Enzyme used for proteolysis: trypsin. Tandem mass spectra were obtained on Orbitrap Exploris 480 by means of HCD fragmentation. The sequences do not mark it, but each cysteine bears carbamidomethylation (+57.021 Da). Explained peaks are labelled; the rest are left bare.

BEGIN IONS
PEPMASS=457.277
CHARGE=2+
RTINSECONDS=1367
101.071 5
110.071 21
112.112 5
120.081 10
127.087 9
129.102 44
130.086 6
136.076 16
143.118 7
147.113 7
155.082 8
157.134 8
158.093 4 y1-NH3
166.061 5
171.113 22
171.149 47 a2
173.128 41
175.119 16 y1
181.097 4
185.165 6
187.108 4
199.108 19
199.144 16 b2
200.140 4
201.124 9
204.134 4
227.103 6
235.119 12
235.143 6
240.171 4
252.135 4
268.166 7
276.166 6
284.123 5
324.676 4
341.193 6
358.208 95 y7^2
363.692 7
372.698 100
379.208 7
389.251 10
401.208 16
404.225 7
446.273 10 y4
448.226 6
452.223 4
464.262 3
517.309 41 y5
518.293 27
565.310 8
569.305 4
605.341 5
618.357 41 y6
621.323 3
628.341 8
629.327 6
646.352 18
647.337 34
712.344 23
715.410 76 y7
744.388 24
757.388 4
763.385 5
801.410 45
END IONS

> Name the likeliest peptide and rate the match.
VVPTASALR
Estimated confidence: 0.99
Next best: nothing close
Probably mixed in: TKPHVNIGTIGHIDHGK, 4+, precursor 456.75. Ions: 147.113 y1 | 204.134 y2 | 341.193 y3 | 464.262 b4 | 569.305 y5 | 763.385 y7